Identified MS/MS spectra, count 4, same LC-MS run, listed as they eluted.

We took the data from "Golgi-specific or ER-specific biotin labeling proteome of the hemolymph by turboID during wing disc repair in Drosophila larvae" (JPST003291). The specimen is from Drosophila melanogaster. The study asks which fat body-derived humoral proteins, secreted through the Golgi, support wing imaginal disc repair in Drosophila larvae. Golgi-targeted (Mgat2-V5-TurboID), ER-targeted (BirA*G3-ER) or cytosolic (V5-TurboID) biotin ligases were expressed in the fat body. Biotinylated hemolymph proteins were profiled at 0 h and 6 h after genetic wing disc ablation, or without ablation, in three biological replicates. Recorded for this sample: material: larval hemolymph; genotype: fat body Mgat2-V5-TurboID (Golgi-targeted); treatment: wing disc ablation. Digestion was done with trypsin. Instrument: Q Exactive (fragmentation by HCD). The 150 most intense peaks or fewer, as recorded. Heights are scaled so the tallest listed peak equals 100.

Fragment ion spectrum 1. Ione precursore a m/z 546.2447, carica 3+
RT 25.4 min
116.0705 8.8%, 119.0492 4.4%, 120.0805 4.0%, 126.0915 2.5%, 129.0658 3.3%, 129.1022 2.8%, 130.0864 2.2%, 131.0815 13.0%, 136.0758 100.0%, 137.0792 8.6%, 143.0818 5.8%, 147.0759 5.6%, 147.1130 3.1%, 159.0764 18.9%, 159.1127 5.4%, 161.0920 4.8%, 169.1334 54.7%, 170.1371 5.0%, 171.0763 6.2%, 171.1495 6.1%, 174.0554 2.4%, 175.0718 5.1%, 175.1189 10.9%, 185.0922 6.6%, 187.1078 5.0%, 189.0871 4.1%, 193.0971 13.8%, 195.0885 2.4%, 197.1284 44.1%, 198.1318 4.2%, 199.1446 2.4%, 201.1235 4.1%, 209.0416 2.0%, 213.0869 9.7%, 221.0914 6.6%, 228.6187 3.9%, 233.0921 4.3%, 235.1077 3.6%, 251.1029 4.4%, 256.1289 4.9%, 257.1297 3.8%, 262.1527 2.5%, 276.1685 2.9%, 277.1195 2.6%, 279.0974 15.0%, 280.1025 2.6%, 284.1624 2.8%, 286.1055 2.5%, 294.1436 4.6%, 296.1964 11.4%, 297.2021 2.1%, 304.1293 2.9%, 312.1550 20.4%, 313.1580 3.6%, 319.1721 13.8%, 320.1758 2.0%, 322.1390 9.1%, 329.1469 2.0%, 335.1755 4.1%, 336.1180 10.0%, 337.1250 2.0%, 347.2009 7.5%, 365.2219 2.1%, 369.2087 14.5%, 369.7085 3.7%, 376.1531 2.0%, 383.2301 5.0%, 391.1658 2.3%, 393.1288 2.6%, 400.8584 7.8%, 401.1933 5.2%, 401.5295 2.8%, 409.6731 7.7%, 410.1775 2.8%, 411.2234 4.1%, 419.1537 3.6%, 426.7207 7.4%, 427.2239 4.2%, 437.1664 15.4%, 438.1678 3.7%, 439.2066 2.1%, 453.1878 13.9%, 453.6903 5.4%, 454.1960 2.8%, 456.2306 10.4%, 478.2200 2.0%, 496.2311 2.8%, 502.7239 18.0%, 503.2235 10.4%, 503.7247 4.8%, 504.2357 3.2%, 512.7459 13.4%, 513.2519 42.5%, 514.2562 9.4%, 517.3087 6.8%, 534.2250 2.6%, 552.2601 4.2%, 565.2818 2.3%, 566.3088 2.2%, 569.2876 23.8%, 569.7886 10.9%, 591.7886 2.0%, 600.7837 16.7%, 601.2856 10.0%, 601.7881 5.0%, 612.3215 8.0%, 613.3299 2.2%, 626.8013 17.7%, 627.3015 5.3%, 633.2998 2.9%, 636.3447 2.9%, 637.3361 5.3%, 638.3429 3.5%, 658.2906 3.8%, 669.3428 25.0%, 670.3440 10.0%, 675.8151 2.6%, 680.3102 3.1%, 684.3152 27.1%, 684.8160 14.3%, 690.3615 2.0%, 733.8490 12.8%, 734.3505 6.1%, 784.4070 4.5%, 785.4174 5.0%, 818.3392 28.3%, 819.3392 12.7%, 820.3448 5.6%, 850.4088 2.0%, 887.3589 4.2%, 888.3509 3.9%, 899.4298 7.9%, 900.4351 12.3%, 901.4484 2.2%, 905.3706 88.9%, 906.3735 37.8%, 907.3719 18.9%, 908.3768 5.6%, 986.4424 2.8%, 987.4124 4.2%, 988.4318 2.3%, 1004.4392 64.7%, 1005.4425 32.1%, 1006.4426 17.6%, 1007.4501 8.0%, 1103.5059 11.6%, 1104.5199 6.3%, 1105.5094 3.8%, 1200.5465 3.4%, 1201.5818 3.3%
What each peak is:
175.1189 → y1 +R
262.1527 → y2 +S
319.1721 → y3 +G
456.2306 → y4 +H
228.6187 → y4(2+)
513.2519 → y5 +G
612.3215 → y6 +V
669.3428 → y7 +G
335.1755 → y7(2+)
818.3392 → y8 +C[+45.9877]
409.6731 → y8(2+)
905.3706 → y9 +S
453.1878 → y9(2+)
1004.4392 → y10 +V
502.7239 → y10(2+)
1103.5059 → y11 +V
552.2601 → y11(2+)
600.7837 → y12(2+) +P
658.2906 → y13(2+) +D
159.0764 → b2 +TG
322.1390 → b3 +Y
437.1664 → b4 +D
439.2066 → y4-NH3
496.2311 → y5-NH3
887.3589 → y9-H2O
888.3509 → y9-NH3
987.4124 → y10-NH3
304.1293 → b3-H2O
419.1537 → b4-H2O
131.0815 → a2
294.1436 → a3
159.1127 → internal VS-CO
169.1334 → internal PV-CO
171.1495 → internal VV-CO
185.0922 → internal DP-CO
187.1078 → internal VS
193.0971 → internal GY-CO
195.0885 → internal GH
197.1284 → internal PV
199.1446 → internal VV
213.0869 → internal DP
221.0914 → internal GY
251.1029 → internal YD-CO
279.0974 → internal YD
296.1964 → internal PVV
312.1550 → internal DPV
336.1180 → internal GYD
376.1531 → internal YDP
383.2301 → internal PVVS
393.1288 → internal VSC[+45.9877]G
411.2234 → internal DPVV
136.0758 → immonium Y
137.0792 → immonium Y isotope
170.1371 → internal PV-CO isotope
198.1318 → internal PV isotope
280.1025 → internal YD isotope
297.2021 → internal PVV isotope
313.1580 → internal DPV isotope
320.1758 → y3 isotope
337.1250 → internal GYD isotope
410.1775 → y8(2+) isotope
438.1678 → b4 isotope
453.6903 → y9(2+) isotope
454.1960 → y9(2+) 2nd isotope
503.2235 → y10(2+) isotope
503.7247 → y10(2+) 2nd isotope
514.2562 → y5 isotope
601.2856 → y12(2+) isotope
601.7881 → y12(2+) 2nd isotope
613.3299 → y6 isotope
670.3440 → y7 isotope
819.3392 → y8 isotope
820.3448 → y8 2nd isotope
906.3735 → y9 isotope
907.3719 → y9 2nd isotope
908.3768 → y9 3rd isotope
1005.4425 → y10 isotope
1006.4426 → y10 2nd isotope
1007.4501 → y10 3rd isotope
What it could be:
1. TGYDPVVSC[+45.9877]GVGHGSR, probability 90%
Taxon: Drosophila melanogaster; Measured neutral mass: 1635.712 Da

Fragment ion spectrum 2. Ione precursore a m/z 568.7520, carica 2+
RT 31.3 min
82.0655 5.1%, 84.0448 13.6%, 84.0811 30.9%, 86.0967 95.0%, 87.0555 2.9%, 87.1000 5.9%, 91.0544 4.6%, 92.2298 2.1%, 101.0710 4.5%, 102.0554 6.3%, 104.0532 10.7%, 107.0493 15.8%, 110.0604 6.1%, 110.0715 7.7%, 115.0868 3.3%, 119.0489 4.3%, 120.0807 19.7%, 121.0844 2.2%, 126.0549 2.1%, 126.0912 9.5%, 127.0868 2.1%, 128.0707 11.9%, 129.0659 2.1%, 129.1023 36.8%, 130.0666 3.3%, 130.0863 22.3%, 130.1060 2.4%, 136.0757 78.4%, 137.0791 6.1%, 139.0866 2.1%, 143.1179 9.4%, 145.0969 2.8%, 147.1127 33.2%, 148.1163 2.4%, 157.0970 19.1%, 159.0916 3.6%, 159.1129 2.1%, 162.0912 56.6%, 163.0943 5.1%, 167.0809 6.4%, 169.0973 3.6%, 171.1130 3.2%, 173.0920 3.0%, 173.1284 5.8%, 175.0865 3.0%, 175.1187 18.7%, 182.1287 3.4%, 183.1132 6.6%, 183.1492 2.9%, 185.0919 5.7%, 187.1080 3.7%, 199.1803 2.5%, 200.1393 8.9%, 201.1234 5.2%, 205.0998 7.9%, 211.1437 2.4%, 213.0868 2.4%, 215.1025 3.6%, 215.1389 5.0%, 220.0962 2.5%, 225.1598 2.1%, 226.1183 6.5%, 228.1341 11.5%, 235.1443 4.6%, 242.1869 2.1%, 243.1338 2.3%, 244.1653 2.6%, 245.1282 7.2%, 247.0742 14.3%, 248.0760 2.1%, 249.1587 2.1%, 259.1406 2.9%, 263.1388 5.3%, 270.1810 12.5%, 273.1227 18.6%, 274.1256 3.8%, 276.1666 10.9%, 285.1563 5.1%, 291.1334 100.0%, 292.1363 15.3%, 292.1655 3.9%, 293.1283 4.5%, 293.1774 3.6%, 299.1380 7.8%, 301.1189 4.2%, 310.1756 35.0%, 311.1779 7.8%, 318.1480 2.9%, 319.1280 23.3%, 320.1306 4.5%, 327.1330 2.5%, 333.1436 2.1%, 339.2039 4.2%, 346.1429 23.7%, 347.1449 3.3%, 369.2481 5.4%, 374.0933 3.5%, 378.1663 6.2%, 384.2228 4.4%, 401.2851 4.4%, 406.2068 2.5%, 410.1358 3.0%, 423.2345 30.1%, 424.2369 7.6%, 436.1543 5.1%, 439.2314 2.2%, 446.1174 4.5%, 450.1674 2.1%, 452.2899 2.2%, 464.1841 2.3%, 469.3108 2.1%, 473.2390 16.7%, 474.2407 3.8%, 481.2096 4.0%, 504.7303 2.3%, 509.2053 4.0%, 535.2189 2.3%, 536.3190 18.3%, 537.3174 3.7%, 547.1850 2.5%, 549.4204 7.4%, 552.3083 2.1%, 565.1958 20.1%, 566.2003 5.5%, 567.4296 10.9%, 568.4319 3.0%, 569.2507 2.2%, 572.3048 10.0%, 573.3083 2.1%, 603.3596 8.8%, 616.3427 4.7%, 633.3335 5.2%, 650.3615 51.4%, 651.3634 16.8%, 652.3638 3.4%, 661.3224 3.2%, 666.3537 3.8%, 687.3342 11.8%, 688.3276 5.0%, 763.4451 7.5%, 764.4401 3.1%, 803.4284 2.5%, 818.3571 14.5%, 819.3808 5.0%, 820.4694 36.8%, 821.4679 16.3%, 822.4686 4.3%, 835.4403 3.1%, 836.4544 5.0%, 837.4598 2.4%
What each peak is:
147.1127 → y1 +K
310.1756 → y2 +Y
473.2390 → y3 +Y
572.3048 → y4 +V
687.3342 → y5 +D
319.1280 → b2 +(+26.02)-EY
450.1674 → b3 +M
565.1958 → b4 +D
129.1023 → y1-H2O
130.0863 → y1-NH3
292.1655 → y2-H2O
301.1189 → b2-H2O
547.1850 → b4-H2O
128.0707 → a1
291.1334 → a2
346.1429 → internal MDV
378.1663 → internal DVY
410.1358 → internal YMD
509.2053 → internal YMDV
84.0448 → immonium E-H2O
84.0811 → immonium K-NH3
102.0554 → immonium E
104.0532 → immonium M
136.0757 → immonium Y
130.1060 → y1-H2O isotope
137.0791 → immonium Y isotope
148.1163 → y1 isotope
292.1363 → a2 isotope
311.1779 → y2 isotope
320.1306 → b2 isotope
347.1449 → internal MDV isotope
474.2407 → y3 isotope
566.2003 → b4 isotope
573.3083 → y4 isotope
What it could be:
1. (+26.02)-EYMDVYYK, probability 90%
Modified residues: an acetaldehyde adduct on the N-terminus; Precursor mass error: -0.1 ppm; Share of listed intensity explained: 39%; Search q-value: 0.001; Taxon: Drosophila melanogaster; Measured neutral mass: 1135.489 Da; Residues whose order the peaks leave open: E1-Y2

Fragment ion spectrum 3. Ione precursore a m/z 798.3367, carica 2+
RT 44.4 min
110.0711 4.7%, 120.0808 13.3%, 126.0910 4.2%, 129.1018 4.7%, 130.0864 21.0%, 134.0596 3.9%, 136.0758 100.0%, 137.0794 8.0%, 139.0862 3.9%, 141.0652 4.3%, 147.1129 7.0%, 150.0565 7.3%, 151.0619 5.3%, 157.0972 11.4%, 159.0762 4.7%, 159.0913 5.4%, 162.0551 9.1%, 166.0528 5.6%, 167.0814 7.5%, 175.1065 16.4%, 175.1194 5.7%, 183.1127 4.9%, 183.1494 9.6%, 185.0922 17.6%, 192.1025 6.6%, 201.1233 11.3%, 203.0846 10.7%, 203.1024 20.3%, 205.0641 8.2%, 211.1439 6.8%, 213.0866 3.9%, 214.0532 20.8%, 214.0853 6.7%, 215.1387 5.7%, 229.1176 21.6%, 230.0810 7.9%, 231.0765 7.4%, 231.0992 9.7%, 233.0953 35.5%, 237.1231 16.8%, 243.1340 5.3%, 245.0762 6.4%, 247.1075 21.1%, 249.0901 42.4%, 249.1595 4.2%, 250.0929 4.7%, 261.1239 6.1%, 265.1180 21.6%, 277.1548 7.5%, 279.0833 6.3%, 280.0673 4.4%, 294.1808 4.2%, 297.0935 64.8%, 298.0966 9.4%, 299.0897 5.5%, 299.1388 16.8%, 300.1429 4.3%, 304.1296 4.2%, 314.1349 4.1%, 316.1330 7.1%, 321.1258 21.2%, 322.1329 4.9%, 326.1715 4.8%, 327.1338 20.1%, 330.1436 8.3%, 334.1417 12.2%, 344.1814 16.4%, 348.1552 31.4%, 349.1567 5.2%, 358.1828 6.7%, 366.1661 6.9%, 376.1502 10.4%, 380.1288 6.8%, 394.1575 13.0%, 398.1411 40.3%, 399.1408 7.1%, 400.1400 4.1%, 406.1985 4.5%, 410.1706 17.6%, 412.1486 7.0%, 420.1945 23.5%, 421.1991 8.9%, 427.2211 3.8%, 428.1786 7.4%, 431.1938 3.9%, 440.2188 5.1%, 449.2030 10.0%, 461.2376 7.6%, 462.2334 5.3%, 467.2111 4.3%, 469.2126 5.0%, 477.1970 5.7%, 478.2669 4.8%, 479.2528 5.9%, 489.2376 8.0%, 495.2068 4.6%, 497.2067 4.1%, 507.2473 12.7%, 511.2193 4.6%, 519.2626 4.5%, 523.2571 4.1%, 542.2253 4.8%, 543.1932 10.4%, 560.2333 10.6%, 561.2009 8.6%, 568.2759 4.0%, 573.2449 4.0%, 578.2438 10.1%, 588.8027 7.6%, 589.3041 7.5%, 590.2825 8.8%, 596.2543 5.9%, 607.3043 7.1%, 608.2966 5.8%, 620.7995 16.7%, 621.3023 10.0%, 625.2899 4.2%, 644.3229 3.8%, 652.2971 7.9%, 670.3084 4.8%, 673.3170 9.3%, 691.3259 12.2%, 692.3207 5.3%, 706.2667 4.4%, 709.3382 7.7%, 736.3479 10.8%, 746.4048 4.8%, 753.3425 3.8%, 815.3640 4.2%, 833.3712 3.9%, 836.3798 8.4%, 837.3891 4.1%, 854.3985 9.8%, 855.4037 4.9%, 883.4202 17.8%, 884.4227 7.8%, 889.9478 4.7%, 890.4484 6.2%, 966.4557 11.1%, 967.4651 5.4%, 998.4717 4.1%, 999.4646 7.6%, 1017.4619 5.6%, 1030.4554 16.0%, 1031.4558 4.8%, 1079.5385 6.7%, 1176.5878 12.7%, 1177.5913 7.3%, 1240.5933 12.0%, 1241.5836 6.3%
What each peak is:
166.0528 → y1 +M(+15.99)
297.0935 → y2 +M
398.1411 → y3 +T
561.2009 → y4 +Y
203.1024 → b2 +TT
366.1661 → b3 +Y
467.2111 → b4 +T
596.2543 → b5 +E
709.3382 → b6 +L
233.0953 → y2-CH4SO
279.0833 → y2-H2O
334.1417 → y3-CH4SO
380.1288 → y3-H2O
497.2067 → y4-CH4SO
543.1932 → y4-H2O
185.0922 → b2-H2O
348.1552 → b3-H2O
449.2030 → b4-H2O
578.2438 → b5-H2O
691.3259 → b6-H2O
854.3985 → b7-H2O
1017.4619 → b8-H2O
175.1065 → a2
326.1715 → internal TEL-H2O
344.1814 → internal TEL
376.1502 → internal YTE-H2O
394.1575 → internal YTE
406.1985 → internal ELY
410.1706 → internal YYT-H2O
428.1786 → internal YYT
440.2188 → internal LYY
495.2068 → internal TYTE
507.2473 → internal YTEL
136.0758 → immonium Y
137.0794 → immonium Y isotope
298.0966 → y2 isotope
349.1567 → b3-H2O isotope
399.1408 → y3 isotope
400.1400 → y3 2nd isotope
855.4037 → b7-H2O isotope
What it could be:
1. TTYTELYYYTMM(+15.99), probability 85%
2. TTYTELYYYTM(+15.99)M, probability 15%
Same sequence; the site is what is uncertain.
Modified residues: oxidation on M12; Precursor mass error: +1.1 ppm; Share of listed intensity explained: 39%; Measured neutral mass: 1594.659 Da; Residues whose order the peaks leave open: none

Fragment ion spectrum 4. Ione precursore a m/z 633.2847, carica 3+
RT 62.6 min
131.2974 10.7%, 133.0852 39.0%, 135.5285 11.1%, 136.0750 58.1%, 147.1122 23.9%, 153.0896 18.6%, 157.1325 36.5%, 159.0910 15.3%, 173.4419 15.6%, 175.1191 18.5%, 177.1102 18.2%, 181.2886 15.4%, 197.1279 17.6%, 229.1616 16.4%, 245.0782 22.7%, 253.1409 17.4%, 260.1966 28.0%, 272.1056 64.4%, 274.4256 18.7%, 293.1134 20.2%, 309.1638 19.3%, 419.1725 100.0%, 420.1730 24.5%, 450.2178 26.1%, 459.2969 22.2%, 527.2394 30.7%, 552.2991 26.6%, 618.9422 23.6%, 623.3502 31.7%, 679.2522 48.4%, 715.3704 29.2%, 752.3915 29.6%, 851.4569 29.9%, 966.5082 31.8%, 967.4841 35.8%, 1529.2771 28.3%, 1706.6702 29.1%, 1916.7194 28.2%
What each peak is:
147.1122 → y1 +K
260.1966 → y2 +L
552.2991 → y4 +YE
715.3704 → y5 +Y
272.1056 → b2 +(+26.02)-MN
419.1725 → b3 +F
679.2522 → b5 +ME
136.0750 → immonium Y
420.1730 → b3 isotope
What it could be:
1. (+26.02)-MNFMEIDEFYYELK, probability 90%
Modified residues: an acetaldehyde adduct on the N-terminus; Precursor mass error: +0.5 ppm; Share of listed intensity explained: 37%; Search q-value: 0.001; Taxon: Drosophila melanogaster; Measured neutral mass: 1896.832 Da; Residues whose order the peaks leave open: M1-N2, M4-E5, I6-F9, Y11-E12